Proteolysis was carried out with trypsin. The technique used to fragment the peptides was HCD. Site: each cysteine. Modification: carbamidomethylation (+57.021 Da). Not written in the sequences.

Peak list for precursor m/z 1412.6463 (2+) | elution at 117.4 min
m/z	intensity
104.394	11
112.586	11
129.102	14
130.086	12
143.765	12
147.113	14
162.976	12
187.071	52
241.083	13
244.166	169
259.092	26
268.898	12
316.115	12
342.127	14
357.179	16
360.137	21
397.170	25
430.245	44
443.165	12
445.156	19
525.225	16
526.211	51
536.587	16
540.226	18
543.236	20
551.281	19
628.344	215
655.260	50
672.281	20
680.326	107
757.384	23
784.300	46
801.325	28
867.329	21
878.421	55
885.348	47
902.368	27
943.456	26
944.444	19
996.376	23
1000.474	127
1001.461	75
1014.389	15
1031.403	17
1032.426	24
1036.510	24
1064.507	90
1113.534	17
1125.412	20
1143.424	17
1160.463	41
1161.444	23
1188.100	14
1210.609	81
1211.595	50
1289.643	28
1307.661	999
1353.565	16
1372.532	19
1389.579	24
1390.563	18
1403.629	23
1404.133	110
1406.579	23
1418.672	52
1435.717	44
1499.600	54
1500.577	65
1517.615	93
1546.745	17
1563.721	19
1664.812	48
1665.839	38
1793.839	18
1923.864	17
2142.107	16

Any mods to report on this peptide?
The answer is no.

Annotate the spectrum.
[(147.113, "y1"), (244.166, "y2"), (430.245, "y3"), (628.344, "y5"), (757.384, "y6"), (943.456, "y8"), (1000.474, "y9"), (1210.609, "y11"), (1307.661, "y12"), (1435.717, "y13"), (1664.812, "y15"), (1793.839, "y16"), (357.179, "b3"), (543.236, "b5"), (672.281, "b6"), (801.325, "b7"), (902.368, "b8"), (1031.403, "b9"), (1160.463, "b10"), (1389.579, "b12"), (1517.615, "b13"), (129.102, "y1-18"), (130.086, "y1-17"), (1289.643, "y12-18"), (1418.672, "y13-17"), (1546.745, "y14-17"), (397.170, "b4-17"), (525.225, "b5-18"), (526.211, "b5-17"), (655.260, "b6-17"), (784.300, "b7-17"), (885.348, "b8-17"), (1014.389, "b9-17"), (1143.424, "b10-17"), (1372.532, "b12-17"), (1499.600, "b13-18"), (1500.577, "b13-17"), (1403.629, "precursor-18^2"), (1404.133, "precursor-17^2"), (187.071, "int. GE"), (241.083, "int. EE-18"), (259.092, "int. EE"), (316.115, "int. GEE"), (342.127, "int. EET-18"), (360.137, "int. EET"), (445.156, "int. GEEE"), (551.281, "int. PPLGGE")]

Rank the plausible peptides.
1) QDLGEEETEETQQPPLGGEEPTWPK: 99%

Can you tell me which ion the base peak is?
That peak, m/z 1307.661, is y12: the last 12 residues (PPLGGEEPTWPK), charge 1+.